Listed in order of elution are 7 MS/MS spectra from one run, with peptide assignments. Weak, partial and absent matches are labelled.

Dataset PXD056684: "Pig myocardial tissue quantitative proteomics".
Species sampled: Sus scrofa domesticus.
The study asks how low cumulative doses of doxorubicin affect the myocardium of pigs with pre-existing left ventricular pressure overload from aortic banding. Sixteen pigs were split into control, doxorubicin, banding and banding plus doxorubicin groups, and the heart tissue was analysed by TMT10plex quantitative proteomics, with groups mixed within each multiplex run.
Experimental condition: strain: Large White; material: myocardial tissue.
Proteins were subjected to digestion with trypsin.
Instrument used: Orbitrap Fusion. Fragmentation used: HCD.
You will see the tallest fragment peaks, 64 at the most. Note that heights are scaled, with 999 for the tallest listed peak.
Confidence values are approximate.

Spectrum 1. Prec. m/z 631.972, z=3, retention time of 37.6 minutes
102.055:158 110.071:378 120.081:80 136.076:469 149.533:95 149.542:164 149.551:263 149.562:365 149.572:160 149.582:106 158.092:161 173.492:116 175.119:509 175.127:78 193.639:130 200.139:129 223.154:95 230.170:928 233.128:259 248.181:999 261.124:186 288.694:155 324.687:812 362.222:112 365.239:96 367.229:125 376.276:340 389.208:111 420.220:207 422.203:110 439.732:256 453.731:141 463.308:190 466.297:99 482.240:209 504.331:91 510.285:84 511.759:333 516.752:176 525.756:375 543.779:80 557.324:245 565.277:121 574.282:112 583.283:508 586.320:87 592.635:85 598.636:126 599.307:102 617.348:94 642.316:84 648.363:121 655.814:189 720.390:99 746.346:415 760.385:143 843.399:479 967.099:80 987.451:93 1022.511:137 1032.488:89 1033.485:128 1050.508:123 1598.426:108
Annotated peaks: y1 +R at 175.119, y4 +SSA at 420.220, y5 +Y at 583.283, y6 +Y at 746.346, y7 +P at 843.399, y7 2+ at 422.203, y9 +GS at 987.451, b1 2+ +[TMT6plex]-R at 193.639, b3 +FD at 648.363, b3 2+ at 324.687, b4 2+ +E at 389.208, b5 2+ +E at 453.731, b6 2+ +G at 482.240, b7 +S at 1050.508, b7 2+ at 525.756, b8 2+ +P at 574.282, b9 2+ +Y at 655.814, y1-NH3 at 158.092, y5-H2O at 565.277, b4-NH3 at 760.385, b7-H2O at 1032.488, b7-NH3 at 1033.485, b7-H2O 2+ at 516.752, a7 at 1022.511, int PY-CO at 233.128, int PY at 261.124, Imm-E at 102.055, Imm-F at 120.081, Imm-Y at 136.076, tag ion at 230.170
Putative peptide: [TMT6plex]-RFDEEGSPYYSSAR isolated at M+1
Posterior probability: 0.99
Formula: C80[13C]4H122N21[15N]O28; Theoretical neutral mass: 1891.8903 Da; Precursor neutral mass: 1892.894 Da (M+1 peak)

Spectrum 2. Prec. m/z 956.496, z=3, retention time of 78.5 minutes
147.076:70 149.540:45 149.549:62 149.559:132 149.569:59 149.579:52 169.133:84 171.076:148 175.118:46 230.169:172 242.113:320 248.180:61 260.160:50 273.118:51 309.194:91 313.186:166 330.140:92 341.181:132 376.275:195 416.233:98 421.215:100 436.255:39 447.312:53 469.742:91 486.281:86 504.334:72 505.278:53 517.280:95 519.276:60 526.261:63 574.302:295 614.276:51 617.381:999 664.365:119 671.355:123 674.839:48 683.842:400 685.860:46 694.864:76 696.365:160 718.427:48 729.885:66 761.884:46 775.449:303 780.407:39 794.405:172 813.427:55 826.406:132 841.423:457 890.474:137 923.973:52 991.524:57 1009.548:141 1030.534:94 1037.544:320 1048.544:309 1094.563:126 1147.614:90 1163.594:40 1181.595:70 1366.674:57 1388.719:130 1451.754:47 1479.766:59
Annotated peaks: y1 +K[TMT6plex] at 376.275, y2 +A at 447.312, y3 +G at 504.334, y4 +P[Oxidation] at 617.381, y4 2+ at 309.194, y5 +T at 718.427, y6 +G at 775.449, y7 +D at 890.474, y8 +T at 991.524, y9 +G at 1048.544, y10 +V at 1147.614, y13 +P[Oxidation]GA at 1388.719, y13 2+ at 694.864, b2 +[TMT6plex]-GE at 416.233, b3 +T at 517.280, b4 +G at 574.302, b5 +P at 671.355, b7 +P[Oxidation]G at 841.423, b9 +PV at 1037.544, b10 +G at 1094.563, b11 +S at 1181.595, b13 +QG at 1366.674, b14 +L at 1479.766, y9-H2O at 1030.534, y13-H2O 2+ at 685.860, b11-H2O at 1163.594, a7 at 813.427, a9 at 1009.548, int P[Oxidation]G at 171.076, int P[Oxidation]GA at 242.113, int GSQ at 273.118, int GSQG at 330.140, int PVGS at 341.181, int PVGSQG at 526.261, tag ion at 230.169
Putative peptide: [TMT6plex]-GETGPP[Oxidation]GPVGSQGLP[Oxidation]GAVGTDGTP[Oxidation]GAK[TMT6plex]
Posterior probability: 0.75
Alternatives: something else (0.25)
Precursor neutral mass: 2866.466 Da

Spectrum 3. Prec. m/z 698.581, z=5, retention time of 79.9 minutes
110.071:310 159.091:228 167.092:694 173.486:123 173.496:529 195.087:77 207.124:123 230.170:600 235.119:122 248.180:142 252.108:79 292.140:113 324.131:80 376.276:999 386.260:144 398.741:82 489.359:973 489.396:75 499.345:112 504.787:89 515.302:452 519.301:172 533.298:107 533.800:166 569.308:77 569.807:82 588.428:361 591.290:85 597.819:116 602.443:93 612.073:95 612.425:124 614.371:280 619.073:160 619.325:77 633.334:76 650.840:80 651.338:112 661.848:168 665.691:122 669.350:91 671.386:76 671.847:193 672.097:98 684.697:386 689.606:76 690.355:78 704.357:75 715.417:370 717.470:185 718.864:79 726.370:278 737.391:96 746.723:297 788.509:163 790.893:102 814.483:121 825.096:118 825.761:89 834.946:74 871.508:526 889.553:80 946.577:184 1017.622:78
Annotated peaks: y1 +K[TMT6plex] at 376.276, y2 +I at 489.359, y3 +V at 588.428, y4 +E at 717.470, y5 +A at 788.509, y6 +T at 889.553, y7 +G at 946.577, y8 +A at 1017.622, b2 +[TMT6plex]-GV at 386.260, b3 +E at 515.302, b4 +V at 614.371, b5 +T at 715.417, b6 +V at 814.483, b7 +G at 871.508, b8 2+ +H[Carbamidomethyl] at 533.298, b9 2+ +E at 597.819, b10 2+ +Q at 661.848, b11 2+ +E at 726.370, b12 2+ +E at 790.893, b15 3+ +GGK[TMT6plex] at 684.697, b16 3+ +W at 746.723, int PH-CO at 207.124, int PH at 235.119, int GH[Carbamidomethyl] at 252.108, int H[Carbamidomethyl]E at 324.131, Imm-H at 110.071, Imm-W at 159.091, tag ion at 230.170
Putative peptide: [TMT6plex]-GVEVTVGH[Carbamidomethyl]EQEEGGK[TMT6plex]WPHAGTAEVIK[TMT6plex]
Posterior probability: 0.70
Alternatives: something else (0.30)
Precursor neutral mass: 3487.869 Da

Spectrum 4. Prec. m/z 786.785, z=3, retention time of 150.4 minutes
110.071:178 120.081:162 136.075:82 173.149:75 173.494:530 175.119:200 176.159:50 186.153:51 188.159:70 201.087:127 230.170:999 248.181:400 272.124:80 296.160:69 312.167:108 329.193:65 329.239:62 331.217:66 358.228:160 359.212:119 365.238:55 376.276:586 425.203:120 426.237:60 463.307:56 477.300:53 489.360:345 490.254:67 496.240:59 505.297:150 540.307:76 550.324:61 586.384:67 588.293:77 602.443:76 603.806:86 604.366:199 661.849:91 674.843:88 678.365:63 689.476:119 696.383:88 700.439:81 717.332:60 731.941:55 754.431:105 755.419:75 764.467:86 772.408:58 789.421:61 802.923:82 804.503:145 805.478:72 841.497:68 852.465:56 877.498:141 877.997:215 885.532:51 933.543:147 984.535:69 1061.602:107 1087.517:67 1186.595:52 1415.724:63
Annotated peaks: y1 +R at 175.119, y3 +PG at 329.193, y6 +AGM at 588.293, y7 +E at 717.332, y10 +EQI at 1087.517, y11 +V at 1186.595, y14 2+ +PIK[TMT6plex] at 877.498, b1 +[TMT6plex]-Q at 358.228, b2 +F at 505.297, b3 +V at 604.366, b6 2+ +PIK[TMT6plex] at 586.384, b8 2+ +VE at 700.439, b9 2+ +Q at 764.467, b11 2+ +IE at 885.532, y3-NH3 at 312.167, a2 at 477.300, Imm-F at 120.081, tag ion at 230.170, y14 2+ M+1 at 877.997
Putative peptide: [TMT6plex]-QFVPIK[TMT6plex]VEQIEAGMPGR isolated at M+1
Posterior probability: 0.99
Formula: C101[13C]8H179N25[15N]2O28S; Theoretical neutral mass: 2356.3343 Da; Precursor neutral mass: 2357.333 Da (M+1 peak)

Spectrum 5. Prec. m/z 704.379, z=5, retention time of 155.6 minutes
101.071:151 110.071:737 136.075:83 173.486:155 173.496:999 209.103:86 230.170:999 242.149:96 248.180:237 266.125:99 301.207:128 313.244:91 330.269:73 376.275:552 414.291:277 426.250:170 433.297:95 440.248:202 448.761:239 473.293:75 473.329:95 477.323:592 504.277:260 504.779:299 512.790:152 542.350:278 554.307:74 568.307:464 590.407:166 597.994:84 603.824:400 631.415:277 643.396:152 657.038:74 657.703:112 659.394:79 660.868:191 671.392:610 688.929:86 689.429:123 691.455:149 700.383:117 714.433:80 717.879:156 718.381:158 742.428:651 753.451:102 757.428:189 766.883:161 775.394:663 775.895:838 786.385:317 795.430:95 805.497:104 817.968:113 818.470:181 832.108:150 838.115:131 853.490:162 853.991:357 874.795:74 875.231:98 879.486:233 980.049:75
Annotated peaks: y1 +K[TMT6plex] at 376.275, y2 +T at 477.323, y3 +L at 590.407, y4 +T at 691.455, y5 +N at 805.497, y7 2+ +K[TMT6plex]V at 631.415, y8 2+ +D at 688.929, y9 2+ +E at 753.451, y10 2+ +E at 817.968, y11 2+ +A at 853.490, b1 +[TMT6plex]-A at 301.207, b2 +L at 414.291, b3 +Q at 542.350, b4 +E at 671.392, b5 +A at 742.428, b6 +H at 879.486, b6 2+ at 440.248, b7 2+ +Q at 504.277, b8 2+ +Q at 568.307, b9 2+ +A at 603.824, b11 2+ +LD at 717.879, b12 2+ +D[Cation:Na] at 786.385, a4 at 643.396, a5 at 714.433, int AH at 209.103, int LQ at 242.149, int HQ at 266.125, int DK[TMT6plex] at 473.293, Imm-Q at 101.071, Imm-H at 110.071, tag ion at 230.170, b7 2+ M+1 at 504.779, y8 2+ M+1 at 689.429, b11 2+ M+1 at 718.381, y10 2+ M+1 at 818.470
Putative peptide: [TMT6plex]-ALQEAHQQALDDLQAEEDK[TMT6plex]VNTLTK[TMT6plex], carrying a sodium ion in place of a proton (+21.982 Da) at an undetermined site
Posterior probability: 0.90
Precursor neutral mass: 3516.859 Da

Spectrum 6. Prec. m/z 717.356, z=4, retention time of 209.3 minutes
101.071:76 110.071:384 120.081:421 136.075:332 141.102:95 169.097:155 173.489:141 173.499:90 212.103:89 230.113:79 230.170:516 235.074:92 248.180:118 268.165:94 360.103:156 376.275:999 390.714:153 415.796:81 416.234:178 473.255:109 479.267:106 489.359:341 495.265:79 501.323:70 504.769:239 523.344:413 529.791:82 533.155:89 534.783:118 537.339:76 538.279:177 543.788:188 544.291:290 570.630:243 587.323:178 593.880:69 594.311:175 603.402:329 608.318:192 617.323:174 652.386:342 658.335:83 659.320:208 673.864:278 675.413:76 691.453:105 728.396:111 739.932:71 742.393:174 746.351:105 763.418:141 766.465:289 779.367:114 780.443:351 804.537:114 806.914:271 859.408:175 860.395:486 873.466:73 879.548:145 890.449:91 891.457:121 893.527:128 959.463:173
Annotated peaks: y1 +K[TMT6plex] at 376.275, y2 +F at 523.344, y3 +E at 652.386, y4 +Q at 780.443, y5 +I at 893.527, b2 +[TMT6plex]-AD at 416.234, b3 +G at 473.255, b4 +A at 544.291, b5 +N[Deamidated] at 659.320, b6 +S at 746.351, b7 +N at 860.395, b8 +V at 959.463, y4-NH3 at 763.418, Imm-Q at 101.071, Imm-F at 120.081, tag ion at 230.170
Putative peptide: [TMT6plex]-ADGAN[Deamidated]SNVFSM[Oxidation]FEQTQIQEFK[TMT6plex]
Posterior probability: 0.90
Alternatives: [TMT6plex]-ADGANSN[Deamidated]VFSM[Oxidation]FEQTQIQEFK[TMT6plex] (0.05)
Too few site-determining ions to place the modification firmly.
Formula: C120[13C]8H194N28[15N]2O42S; Theoretical neutral mass: 2865.3897 Da; Precursor neutral mass: 2865.395 Da

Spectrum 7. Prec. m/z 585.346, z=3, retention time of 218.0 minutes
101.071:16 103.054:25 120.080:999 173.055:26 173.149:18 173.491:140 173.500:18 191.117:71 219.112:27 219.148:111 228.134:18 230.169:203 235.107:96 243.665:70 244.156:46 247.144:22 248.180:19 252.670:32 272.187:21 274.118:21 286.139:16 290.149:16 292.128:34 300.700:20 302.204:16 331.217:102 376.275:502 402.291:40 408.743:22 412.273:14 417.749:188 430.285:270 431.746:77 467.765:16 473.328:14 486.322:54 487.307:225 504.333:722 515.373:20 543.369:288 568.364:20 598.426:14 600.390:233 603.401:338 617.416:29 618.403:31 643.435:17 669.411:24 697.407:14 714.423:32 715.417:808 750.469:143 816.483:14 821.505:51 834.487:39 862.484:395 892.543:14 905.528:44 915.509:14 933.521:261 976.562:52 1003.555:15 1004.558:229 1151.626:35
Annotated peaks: y1 +K[TMT6plex] at 376.275, y2 +Q at 504.333, y2 2+ at 252.670, y3 +V at 603.401, y3 2+ at 302.204, y4 +F at 750.469, y5 +A at 821.505, y6 +A at 892.543, b1 +[TMT6plex]-T at 331.217, b2 +V at 430.285, b3 +L at 543.369, b4 +G at 600.390, b5 +N[Deamidated] at 715.417, b6 +F at 862.484, b7 +A at 933.521, b8 +A at 1004.558, b9 +F at 1151.626, y2-H2O at 486.322, y2-NH3 at 487.307, y2-NH3 2+ at 244.156, b2-H2O at 412.273, b5-H2O at 697.407, b7-H2O at 915.509, a2 at 402.291, a3 at 515.373, a6 at 834.487, a7 at 905.528, a8 at 976.562, int GN[Deamidated] at 173.055, int FA-CO at 191.117, int FA at 219.112, int FV-CO at 219.148, int VQ at 228.134, int FV at 247.144, int LGN[Deamidated] at 286.139, int FAA at 290.149, Imm-Q at 101.071, Imm-F at 120.080, tag ion at 230.169
Putative peptide: [TMT6plex]-TVLGN[Deamidated]FAAFVQK[TMT6plex]
Posterior probability: 0.99
Formula: C77[13C]8H134N16[15N]2O21; Theoretical neutral mass: 1753.0180 Da; Precursor neutral mass: 1753.016 Da